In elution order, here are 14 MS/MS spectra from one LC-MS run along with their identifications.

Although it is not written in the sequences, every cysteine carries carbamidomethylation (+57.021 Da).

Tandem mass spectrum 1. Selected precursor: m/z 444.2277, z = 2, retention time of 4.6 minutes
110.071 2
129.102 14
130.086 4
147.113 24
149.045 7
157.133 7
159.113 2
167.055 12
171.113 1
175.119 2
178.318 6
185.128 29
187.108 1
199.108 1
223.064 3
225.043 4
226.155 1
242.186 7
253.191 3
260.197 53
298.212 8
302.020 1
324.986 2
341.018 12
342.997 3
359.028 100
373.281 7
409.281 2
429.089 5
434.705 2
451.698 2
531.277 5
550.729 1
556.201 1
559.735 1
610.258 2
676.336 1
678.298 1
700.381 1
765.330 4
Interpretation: ASPTPSEAK 0.90
Modifications: none
Chemical formula: C37H62N10O15
Theoretical neutral mass: 886.4396 Da
Bonds covered: 2 of 8
Stretches of unproven order: A1-T4, P5-A8
Marked peaks: 147.113 y1; 129.102 y1-H2O; 531.277 y5; 130.086 y1-NH3

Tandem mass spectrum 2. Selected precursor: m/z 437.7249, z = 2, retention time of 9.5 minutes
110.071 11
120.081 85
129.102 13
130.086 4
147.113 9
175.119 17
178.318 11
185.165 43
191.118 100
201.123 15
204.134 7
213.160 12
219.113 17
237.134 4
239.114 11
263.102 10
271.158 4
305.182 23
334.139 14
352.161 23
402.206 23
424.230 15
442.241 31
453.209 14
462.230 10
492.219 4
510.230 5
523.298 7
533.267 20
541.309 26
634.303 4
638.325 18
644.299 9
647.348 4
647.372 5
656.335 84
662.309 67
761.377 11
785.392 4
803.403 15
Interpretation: AFDVHTGK 0.99
Modifications: none
Chemical formula: C39H59N11O12
Theoretical neutral mass: 873.4345 Da
Bonds covered: 7 of 7
Stretches of unproven order: none
Marked peaks: 191.118 a2; 120.081 Imm-F; 656.335 y6; 442.241 y4; 541.309 y5; 402.206 y7++; 352.161 internal DVH; 305.182 y3; 638.325 y6-H2O; 219.113 b2; 803.403 y7; 424.230 y4-H2O; 453.209 internal DVHT; 334.139 b3; 129.102 y1-H2O; 239.114 internal HT; 110.071 Imm-H; 263.102 internal FD; 147.113 y1; 523.298 y5-H2O; 204.134 y2; 237.134 internal VH; 271.158 y5++; 130.086 y1-NH3; 785.392 y7-H2O
Looks chimeric with: LVEAGTER (2+), giving 175.119 y1; 213.160 b2; 462.230 y4; 533.267 y5; 662.309 y6; 761.377 y7

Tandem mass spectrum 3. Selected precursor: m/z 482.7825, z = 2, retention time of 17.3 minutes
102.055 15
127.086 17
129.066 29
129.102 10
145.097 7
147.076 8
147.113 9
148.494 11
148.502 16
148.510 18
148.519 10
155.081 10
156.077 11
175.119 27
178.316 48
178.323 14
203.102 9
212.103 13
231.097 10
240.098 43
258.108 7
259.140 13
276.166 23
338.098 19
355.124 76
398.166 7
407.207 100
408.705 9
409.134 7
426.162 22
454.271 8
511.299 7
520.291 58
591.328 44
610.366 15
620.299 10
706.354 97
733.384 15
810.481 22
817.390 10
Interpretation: GPSLVNHLK 0.90
Modifications: none
Chemical formula: C43H73N13O12
Theoretical neutral mass: 963.5502 Da
Bonds covered: 4 of 8
Stretches of unproven order: G1-P2, S3-L4, N6-L8
Marked peaks: 810.481 y7; 127.086 a2; 610.366 y5; 155.081 b2; 129.102 y1-H2O; 147.113 y1; 511.299 y4

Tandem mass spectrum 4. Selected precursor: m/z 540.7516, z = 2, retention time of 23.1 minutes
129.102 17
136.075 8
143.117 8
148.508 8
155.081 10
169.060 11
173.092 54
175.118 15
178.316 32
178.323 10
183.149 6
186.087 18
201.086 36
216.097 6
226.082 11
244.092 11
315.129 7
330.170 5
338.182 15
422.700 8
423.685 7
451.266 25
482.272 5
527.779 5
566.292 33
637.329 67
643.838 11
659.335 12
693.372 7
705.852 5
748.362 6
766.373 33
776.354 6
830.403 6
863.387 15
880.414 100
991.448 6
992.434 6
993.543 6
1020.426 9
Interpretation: AENEADLYR 0.99
Modifications: none
Chemical formula: C45H69N13O18
Theoretical neutral mass: 1079.4884 Da
Bonds covered: 7 of 8
Stretches of unproven order: A1-E2
Marked peaks: 880.414 y7; 637.329 y5; 173.092 a2; 201.086 b2; 766.373 y6; 566.292 y4; 451.266 y3; 863.387 y7-NH3; 338.182 y2; 175.118 y1; 244.092 internal EN; 226.082 internal EN-H2O; 136.075 Imm-Y; 315.129 b3; 748.362 y6-H2O; 992.434 y8-NH3; 991.448 y8-H2O; 216.097 internal EN-CO

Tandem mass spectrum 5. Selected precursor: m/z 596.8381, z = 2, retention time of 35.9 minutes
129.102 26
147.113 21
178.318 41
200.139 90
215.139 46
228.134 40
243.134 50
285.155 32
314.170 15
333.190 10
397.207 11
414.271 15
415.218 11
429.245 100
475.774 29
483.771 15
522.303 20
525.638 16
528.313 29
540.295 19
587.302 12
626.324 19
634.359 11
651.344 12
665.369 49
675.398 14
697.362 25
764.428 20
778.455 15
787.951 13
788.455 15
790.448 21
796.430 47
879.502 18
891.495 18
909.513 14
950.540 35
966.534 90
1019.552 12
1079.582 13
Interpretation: IEATLHVPNAK 0.99
Modifications: none
Chemical formula: C53H89N15O16
Theoretical neutral mass: 1191.6612 Da
Bonds covered: 6 of 10
Stretches of unproven order: L5-V7, P8-A10
Marked peaks: 429.245 y4; 200.139 y2-H2O; 243.134 b2; 215.139 a2; 950.540 y9; 475.774 y9++; 129.102 y1-H2O; 147.113 y1; 764.428 b7; 540.295 y10++; 879.502 y8; 314.170 b3; 778.455 y7; 1079.582 y10; 397.207 b4-H2O; 415.218 b4
Looks chimeric with: NIGIVAHVDAGK (2+), giving 228.134 b2; 285.155 b3; 626.324 y6; 697.362 y7; 796.430 y8; 909.513 y9; 966.534 y10

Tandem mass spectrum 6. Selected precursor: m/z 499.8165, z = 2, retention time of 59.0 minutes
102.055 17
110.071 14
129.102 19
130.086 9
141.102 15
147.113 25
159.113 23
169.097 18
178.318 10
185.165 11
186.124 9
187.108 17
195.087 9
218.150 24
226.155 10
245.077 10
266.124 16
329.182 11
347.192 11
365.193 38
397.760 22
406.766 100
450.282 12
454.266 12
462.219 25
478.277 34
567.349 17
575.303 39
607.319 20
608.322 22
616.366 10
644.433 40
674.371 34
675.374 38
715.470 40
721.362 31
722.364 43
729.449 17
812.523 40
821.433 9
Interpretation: VSPATALLVK 0.99
Modifications: none
Chemical formula: C46H83N11O13
Theoretical neutral mass: 997.6172 Da
Bonds covered: 5 of 9
Stretches of unproven order: T5-V9
Marked peaks: 406.766 y8++; 812.523 y8; 715.470 y7; 644.433 y6; 147.113 y1; 159.113 a2; 397.760 y8-H2O++; 129.102 y1-H2O; 169.097 b2-H2O; 187.108 b2; 567.349 internal PATALL; 454.266 internal PATAL; 450.282 y9++; 130.086 y1-NH3
Looks chimeric with: HGAVLENVVIDEAK (3+), giving 195.087 b2; 218.150 y2; 266.124 b3; 347.192 y3; 365.193 b4; 462.219 y4; 478.277 b5; 575.303 y5; 607.319 b6; 674.371 y6; 721.362 b7

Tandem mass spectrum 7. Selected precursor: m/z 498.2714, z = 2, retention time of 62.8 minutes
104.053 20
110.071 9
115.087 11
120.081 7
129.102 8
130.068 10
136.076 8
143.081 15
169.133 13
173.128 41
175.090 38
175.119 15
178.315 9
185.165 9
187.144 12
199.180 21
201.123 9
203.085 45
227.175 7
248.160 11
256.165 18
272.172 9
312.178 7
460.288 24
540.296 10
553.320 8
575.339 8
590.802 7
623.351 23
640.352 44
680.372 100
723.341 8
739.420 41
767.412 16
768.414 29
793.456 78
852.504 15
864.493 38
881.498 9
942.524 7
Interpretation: MALGYALTR 0.99
Modifications: none
Chemical formula: C44H74N12O12S
Theoretical neutral mass: 994.5270 Da
Bonds covered: 6 of 8
Stretches of unproven order: A6-T8
Marked peaks: 680.372 y6; 793.456 y7; 203.085 b2; 175.090 a2; 864.493 y8; 460.288 y4; 623.351 y5; 104.053 Imm-M; 175.119 y1; 136.076 Imm-Y; 312.178 y5++

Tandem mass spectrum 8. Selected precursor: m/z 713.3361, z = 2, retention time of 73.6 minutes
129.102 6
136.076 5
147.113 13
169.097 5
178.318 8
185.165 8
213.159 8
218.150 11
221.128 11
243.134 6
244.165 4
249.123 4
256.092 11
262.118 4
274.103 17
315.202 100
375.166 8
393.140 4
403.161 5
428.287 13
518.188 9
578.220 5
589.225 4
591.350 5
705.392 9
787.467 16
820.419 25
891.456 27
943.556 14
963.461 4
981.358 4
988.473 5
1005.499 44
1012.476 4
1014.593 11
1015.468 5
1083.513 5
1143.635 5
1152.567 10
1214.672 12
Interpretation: GDTFNADNYLPAK 0.99
Modifications: none
Chemical formula: C63H92N16O22
Theoretical neutral mass: 1424.6572 Da
Bonds covered: 10 of 12
Stretches of unproven order: G1-T3
Marked peaks: 315.202 y3; 1005.499 y9; 891.456 y8; 820.419 y7; 274.103 b3; 147.113 y1; 428.287 y4; 218.150 y2; 256.092 b3-H2O; 221.128 internal TF-CO; 1152.567 y10; 518.188 b5-NH3; 705.392 y6; 129.102 y1-H2O; 988.473 y9-NH3; 136.076 Imm-Y; 403.161 b4-H2O; 591.350 y5; 169.097 internal PA; 981.358 b9-NH3; 589.225 b6-NH3; 249.123 internal TF; 393.140 internal DNY; 262.118 internal FN

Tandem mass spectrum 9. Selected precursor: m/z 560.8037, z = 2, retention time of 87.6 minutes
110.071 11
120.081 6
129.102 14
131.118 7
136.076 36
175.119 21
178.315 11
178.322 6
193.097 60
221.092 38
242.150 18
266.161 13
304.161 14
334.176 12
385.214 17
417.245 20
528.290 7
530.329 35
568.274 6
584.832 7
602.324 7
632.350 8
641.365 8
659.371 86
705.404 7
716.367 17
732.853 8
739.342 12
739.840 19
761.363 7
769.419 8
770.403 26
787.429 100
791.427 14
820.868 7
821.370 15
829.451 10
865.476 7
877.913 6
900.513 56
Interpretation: GYLQELIER 0.99
Modifications: none
Chemical formula: C50H81N13O16
Theoretical neutral mass: 1119.5924 Da
Bonds covered: 7 of 8
Stretches of unproven order: G1-Y2
Marked peaks: 787.429 y6; 659.371 y5; 193.097 a2; 900.513 y7; 221.092 b2; 136.076 Imm-Y; 530.329 y4; 770.403 y6-NH3; 175.119 y1; 417.245 y3; 242.150 internal LQ; 385.214 y6-H2O++; 304.161 y2; 334.176 b3; 769.419 y6-H2O; 641.365 y5-H2O

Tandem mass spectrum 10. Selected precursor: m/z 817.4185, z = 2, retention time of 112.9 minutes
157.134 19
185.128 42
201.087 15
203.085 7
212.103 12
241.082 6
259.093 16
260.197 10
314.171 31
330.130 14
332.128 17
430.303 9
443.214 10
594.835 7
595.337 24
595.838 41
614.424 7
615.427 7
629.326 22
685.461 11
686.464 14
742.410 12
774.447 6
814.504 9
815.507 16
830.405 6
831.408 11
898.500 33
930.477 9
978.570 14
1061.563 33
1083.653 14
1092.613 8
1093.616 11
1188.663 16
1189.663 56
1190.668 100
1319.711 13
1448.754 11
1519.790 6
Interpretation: MAELQYGVIPDLER 0.90
Modifications: none
Chemical formula: C72H116N18O23S
Theoretical neutral mass: 1632.8181 Da
Bonds covered: 6 of 13
Stretches of unproven order: M1-A2, L4-Q5, G7-V8, P10-R14
Marked peaks: 898.500 y8; 1061.563 y9; 629.326 y5; 332.128 b3; 742.410 y6; 203.085 b2

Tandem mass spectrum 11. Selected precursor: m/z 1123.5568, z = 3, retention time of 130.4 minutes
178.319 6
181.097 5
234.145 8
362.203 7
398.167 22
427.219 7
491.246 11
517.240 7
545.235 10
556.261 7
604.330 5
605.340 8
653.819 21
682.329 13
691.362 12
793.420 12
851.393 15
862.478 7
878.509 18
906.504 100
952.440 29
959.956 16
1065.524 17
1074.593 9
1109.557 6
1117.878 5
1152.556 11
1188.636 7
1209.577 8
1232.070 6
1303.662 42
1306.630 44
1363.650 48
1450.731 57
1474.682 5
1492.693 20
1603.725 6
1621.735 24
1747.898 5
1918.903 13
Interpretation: SRFTLSTLPANDFPTVEEGPGSLTCSLEQSK 0.90
Modifications: only the fixed ones
Chemical formula: C145H230N38O52S
Theoretical neutral mass: 3367.6242 Da
Bonds covered: 21 of 30
Stretches of unproven order: S1-L5, S6-T7, P9-A10, P14-V16, S30-K31
Marked peaks: 906.504 b8; 1450.731 b13; 1363.650 y13; 1306.630 y12; 1303.662 b12; 952.440 y8; 1621.735 y15; 398.167 internal PAND; 653.819 y12++; 1492.693 y14; 878.509 a8; 1065.524 y9; 959.956 y18++; 851.393 y7; 1918.903 y18; 682.329 y13++; 793.420 b7; 691.362 y6; 1152.556 y10; 491.246 y4; 545.235 internal PANDF; 1074.593 b10; 1209.577 y11; 234.145 y2; 605.340 b5; 362.203 y3; 427.219 internal PTVE; 1188.636 b11; 556.261 internal PTVEE; 1603.725 y15-H2O; 1232.070 y23++; 604.330 y5; 1747.898 b16; 1117.878 precursor-NH3+++; 1474.682 y14-H2O

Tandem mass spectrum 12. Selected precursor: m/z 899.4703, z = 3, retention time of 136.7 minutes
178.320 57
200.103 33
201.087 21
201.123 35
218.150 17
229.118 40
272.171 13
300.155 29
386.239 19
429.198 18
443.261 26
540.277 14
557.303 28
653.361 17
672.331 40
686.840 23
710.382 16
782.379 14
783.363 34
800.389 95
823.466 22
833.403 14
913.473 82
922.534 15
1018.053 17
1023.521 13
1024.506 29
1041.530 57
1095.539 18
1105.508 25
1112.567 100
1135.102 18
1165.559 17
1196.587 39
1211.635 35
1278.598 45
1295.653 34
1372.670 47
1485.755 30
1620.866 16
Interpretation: DLAESFGLDKPAGALVAQIQDNGPAAK 0.99
Modifications: none
Chemical formula: C118H190N32O40
Theoretical neutral mass: 2695.3817 Da
Bonds covered: 16 of 26
Stretches of unproven order: D1-L2, S5-L8, D9-K10, P11-A14, P24-A25, A26-K27
Marked peaks: 1112.567 y11; 800.389 y8; 913.473 y9; 1041.530 y10; 1372.670 b14; 672.331 y7; 229.118 b2; 1211.635 y12; 201.123 a2; 783.363 y8-NH3; 200.103 internal AQ; 1485.755 b15; 300.155 b3; 1024.506 y10-NH3; 557.303 y6; 443.261 y5; 686.840 b14++; 201.087 internal AE; 386.239 y4; 429.198 b4; 1095.539 y11-NH3; 218.150 y2; 1620.866 y17; 782.379 y8-H2O; 833.403 b8; 540.277 y6-NH3; 1023.521 y10-H2O

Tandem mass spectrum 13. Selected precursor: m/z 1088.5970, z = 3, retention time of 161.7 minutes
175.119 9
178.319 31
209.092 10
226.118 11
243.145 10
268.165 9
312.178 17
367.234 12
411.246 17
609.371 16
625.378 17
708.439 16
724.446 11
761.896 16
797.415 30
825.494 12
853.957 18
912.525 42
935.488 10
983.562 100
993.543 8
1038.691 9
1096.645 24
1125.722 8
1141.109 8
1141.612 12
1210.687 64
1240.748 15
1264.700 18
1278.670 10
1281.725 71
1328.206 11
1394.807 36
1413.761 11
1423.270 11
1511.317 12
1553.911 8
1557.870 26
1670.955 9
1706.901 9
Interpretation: NKPVAVVGGGNTAVEEALYLANIASTVTLVHR 0.99
Modifications: none
Chemical formula: C144H239N41O45
Theoretical neutral mass: 3262.7674 Da
Bonds covered: 20 of 31
Stretches of unproven order: N1-K2, P3-V6, G8-N11, T12-V14, T28-L29
Marked peaks: 983.562 y9; 1281.725 y12; 1210.687 y11; 912.525 y8; 1394.807 y13; 797.415 b17++; 1557.870 y14; 1096.645 y10; 1264.700 b14; 853.957 b18++; 312.178 y2; 625.378 y5; 411.246 y3; 609.371 b6; 708.439 b7; 761.896 b16++; 367.234 internal PVAV; 1141.612 b23++ isotope; 825.494 y7; 1511.317 y30++; 724.446 y6; 226.118 b2-NH3; 1328.206 y26++; 935.488 b19++; 243.145 b2; 1278.670 y25++; 175.119 y1; 1706.901 b18; 268.165 internal PVA; 1670.955 y15; 993.543 b11; 1141.109 b23++

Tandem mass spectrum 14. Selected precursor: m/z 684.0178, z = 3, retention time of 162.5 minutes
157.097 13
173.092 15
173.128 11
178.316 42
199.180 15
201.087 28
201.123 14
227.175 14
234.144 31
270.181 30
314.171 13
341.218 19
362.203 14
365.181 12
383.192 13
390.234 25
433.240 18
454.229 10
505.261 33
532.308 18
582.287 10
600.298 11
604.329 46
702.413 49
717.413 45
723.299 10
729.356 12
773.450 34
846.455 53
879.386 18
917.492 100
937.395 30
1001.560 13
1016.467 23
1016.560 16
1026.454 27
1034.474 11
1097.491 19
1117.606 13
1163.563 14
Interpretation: EALSAQFGETVAELVDGVSK 0.99
Modifications: none
Chemical formula: C89H144N22O33
Theoretical neutral mass: 2049.0266 Da
Bonds covered: 12 of 19
Stretches of unproven order: E1-A2, S4-Q6, F7-E9, G17-V18, S19-K20
Marked peaks: 917.492 y9; 846.455 y8; 604.329 y6; 717.413 y7; 505.261 y5; 234.144 y2; 201.087 b2; 390.234 y4; 1016.467 b10-H2O; 1016.560 y10; 173.092 a2; 201.123 internal LS; 1117.606 y11; 383.192 b4-H2O; 314.171 b3; 157.097 internal GV; 729.356 b7-H2O; 173.128 internal LS-CO; 1034.474 b10; 600.298 b6; 582.287 b6-H2O; 454.229 b5-H2O

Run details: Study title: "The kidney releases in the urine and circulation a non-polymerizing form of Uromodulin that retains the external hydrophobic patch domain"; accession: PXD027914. Experimental condition: organism: Homo sapiens; method: Orbitrap Fusion Lumos, trypsin digest, EThcD. The enzyme used for digestion was trypsin. Peptide fragmentation: HCD.